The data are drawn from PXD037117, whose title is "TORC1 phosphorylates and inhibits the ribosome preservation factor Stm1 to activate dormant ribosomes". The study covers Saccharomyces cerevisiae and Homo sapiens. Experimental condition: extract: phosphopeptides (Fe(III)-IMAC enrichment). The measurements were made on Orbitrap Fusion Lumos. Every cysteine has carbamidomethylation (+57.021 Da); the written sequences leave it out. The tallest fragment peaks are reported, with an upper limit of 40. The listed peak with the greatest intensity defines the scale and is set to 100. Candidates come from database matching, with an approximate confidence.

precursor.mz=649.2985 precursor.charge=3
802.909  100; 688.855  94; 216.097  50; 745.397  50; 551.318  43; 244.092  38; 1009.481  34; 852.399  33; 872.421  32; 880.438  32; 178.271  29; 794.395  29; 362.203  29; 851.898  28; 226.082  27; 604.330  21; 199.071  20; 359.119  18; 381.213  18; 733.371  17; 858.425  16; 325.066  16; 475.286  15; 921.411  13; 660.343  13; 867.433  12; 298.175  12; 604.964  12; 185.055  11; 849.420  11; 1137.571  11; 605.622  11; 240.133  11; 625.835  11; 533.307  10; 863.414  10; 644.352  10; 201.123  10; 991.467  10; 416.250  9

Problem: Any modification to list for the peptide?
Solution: Yes, this peptide has phosphorylation on S6.

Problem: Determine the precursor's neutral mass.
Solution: It is 1944.874 Da, since (m/z − 1.00728) × 3 gives that value.

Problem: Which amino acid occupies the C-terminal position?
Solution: Lysine, written K.

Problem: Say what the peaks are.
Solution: 362.203 y3 +SQK | 475.286 y4 +L | 604.330 y5 +E | 733.371 y6 +E | 880.438 y7 +F | 1009.481 y8 +E | 1137.571 y9 +K | 625.835 y10^2+ +L | 851.898 y14^2+ | 244.092 b2 +NE | 359.119 b3 +D | 863.414 y7-NH3 | 991.467 y8-H2O | 660.343 y11-H3PO4^2+ | 688.855 y12-H3PO4^2+ | 745.397 y13-H3PO4^2+ | 802.909 y14-H3PO4^2+ | 867.433 y15-H3PO4^2+ | 226.082 b2-H2O | 216.097 a2 | 201.123 int(LS) | 852.399 y14^2+ M+1

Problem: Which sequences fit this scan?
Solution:
- NEDLGS(ph)LKEFEELSQK - confident, 99%

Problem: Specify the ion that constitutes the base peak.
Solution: At m/z 802.909 the ion is y14-H3PO4^2+, which denotes the last 14 residues (DLGSLKEFEELSQK), charge 2+ after loss of phosphoric acid.

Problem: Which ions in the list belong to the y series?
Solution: y3, y4, y5, y6, y7, y8, y9, y10 and y14.

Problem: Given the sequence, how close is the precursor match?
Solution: The deviation from the calculated m/z of 649.2979 is +1.0 ppm.

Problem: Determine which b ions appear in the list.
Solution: b2 and b3.